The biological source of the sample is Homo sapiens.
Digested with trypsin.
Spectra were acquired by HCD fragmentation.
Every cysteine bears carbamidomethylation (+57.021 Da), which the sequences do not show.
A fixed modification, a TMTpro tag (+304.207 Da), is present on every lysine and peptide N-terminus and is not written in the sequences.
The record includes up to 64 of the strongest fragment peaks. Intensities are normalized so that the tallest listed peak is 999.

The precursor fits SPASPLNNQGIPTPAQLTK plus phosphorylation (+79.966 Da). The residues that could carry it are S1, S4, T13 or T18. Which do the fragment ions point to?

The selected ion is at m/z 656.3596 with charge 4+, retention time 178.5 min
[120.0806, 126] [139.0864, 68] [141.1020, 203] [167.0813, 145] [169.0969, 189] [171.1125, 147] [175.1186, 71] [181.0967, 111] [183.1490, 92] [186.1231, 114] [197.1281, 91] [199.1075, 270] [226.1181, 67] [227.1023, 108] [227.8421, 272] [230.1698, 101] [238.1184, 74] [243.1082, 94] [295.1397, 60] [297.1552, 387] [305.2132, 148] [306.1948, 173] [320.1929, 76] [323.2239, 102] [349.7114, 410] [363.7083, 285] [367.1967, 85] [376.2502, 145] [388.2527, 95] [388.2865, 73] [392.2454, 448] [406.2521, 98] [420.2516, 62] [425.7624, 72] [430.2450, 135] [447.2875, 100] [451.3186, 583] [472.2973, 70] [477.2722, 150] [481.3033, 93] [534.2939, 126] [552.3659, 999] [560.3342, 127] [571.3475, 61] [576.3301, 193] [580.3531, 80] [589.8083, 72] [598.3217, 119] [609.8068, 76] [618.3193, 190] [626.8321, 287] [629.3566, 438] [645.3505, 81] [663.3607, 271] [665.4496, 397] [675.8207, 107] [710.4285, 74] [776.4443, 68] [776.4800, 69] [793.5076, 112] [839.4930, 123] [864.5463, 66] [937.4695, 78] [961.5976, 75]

S4 carries the modification: SPAS(ph)PLNNQGIPTPAQLTK. The ion evidence from b1 at 392.2454 and b3 at 560.3342 matches a modified S4 and not a modification on S1. Modification at S4 explains y8++ at 580.3531 and b6 at 937.4695; modification at T13 does not. With the modification on S4 there is a fit to y2 at 552.3659, y3 at 665.4496 and y4 at 793.5076; with it on T18 there is not.

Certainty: very high, 99%
Assignments: 297.1552 internal-PAQ, 305.2132 whole tag, 367.1967 internal-PTPA, 388.2527 y4-H2O++, 392.2454 b1, 451.3186 y1, 472.2973 y6-H2O++, 481.3033 y6++, 552.3659 y2, 560.3342 b3, 571.3475 y8-H2O++, 580.3531 y8++, 629.3566 b4-H3PO4, 665.4496 y3, 776.4800 y4-NH3, 793.5076 y4, 839.4930 b6-H3PO4, 864.5463 y5, 937.4695 b6, 961.5976 y6